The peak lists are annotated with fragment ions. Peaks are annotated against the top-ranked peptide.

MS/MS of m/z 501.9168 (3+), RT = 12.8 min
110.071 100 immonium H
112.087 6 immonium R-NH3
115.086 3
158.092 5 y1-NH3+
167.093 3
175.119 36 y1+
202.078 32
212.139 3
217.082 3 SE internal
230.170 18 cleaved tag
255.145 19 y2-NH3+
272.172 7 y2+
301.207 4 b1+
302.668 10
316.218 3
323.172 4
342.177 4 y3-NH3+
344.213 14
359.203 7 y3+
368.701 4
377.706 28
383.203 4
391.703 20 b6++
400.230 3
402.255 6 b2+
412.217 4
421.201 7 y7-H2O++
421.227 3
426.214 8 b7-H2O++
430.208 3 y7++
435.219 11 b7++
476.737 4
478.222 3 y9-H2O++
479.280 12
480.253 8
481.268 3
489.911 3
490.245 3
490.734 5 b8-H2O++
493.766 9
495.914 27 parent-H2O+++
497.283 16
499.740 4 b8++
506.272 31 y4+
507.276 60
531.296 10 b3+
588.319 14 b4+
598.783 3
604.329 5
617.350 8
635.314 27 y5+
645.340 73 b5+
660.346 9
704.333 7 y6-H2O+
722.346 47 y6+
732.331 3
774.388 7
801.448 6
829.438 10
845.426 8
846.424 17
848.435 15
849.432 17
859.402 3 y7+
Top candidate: (tmt)-ATEGGHSEFSPR - 99%
Modified residues: a TMT 6/10/11-plex tag on the N-terminus | Intensity explained: 60% | Backbone bonds with an ion: 11 of 11 | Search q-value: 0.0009 | Observed mass: 1502.729 Da | Cleavage: one end was not made by the enzyme | Order taken from the database: none

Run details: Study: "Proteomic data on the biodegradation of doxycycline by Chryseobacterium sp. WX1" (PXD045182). The origin of the sample is Chryseobacterium sp. P567. Recorded for this sample: strain: WX1; material: cells; time: 24 h; medium: doxycycline degradation medium. The proteins underwent trypsin digestion. The instrument was Orbitrap Exploris 480, and the fragmentation method was HCD.